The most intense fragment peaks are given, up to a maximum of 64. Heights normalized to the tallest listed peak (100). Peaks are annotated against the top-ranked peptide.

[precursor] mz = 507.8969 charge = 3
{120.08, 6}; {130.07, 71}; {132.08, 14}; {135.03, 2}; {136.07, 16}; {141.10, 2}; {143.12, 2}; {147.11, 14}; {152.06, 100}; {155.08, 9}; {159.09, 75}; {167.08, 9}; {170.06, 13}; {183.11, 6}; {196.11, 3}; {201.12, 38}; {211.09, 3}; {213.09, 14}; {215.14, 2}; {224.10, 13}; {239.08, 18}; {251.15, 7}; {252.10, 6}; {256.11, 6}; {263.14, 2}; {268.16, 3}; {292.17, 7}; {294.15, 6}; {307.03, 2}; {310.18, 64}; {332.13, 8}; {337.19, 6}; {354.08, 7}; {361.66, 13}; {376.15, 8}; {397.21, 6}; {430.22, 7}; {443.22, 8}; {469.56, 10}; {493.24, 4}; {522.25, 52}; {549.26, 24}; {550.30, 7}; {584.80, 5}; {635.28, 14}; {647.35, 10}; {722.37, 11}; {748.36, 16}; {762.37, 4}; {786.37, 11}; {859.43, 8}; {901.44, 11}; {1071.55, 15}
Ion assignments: {"y1+": 147.11, "y2+": 310.18, "y4+": 522.25, "y7+": 901.44, "y9+": 1071.55, "y10++": 584.80, "b2+": 354.08, "y2-H2O+": 292.17, "b2-H3PO4+": 256.11, "int. PGL": 268.16, "int. PDY": 376.15, "int. PGLE": 397.21, "int. PGLELH": 647.35, "imm. W": 159.09}
Assignment: WS[+79.9663]PGLELHPDYK, 99%
Mods: phosphorylation on S2
Formula: C68H97N16O22P
Precursor error: -0.8 ppm
Neutral mass: 1520.669 Da
Residues whose order the peaks leave open: W1-S2, G4-L5, E6-H8, P9-D10

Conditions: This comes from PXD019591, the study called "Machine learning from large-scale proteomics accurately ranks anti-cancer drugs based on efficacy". Organism: Homo sapiens. Experimental condition: material: cancer cell line. Enzyme used for proteolysis: trypsin. Note that the instrument was Q Exactive Plus.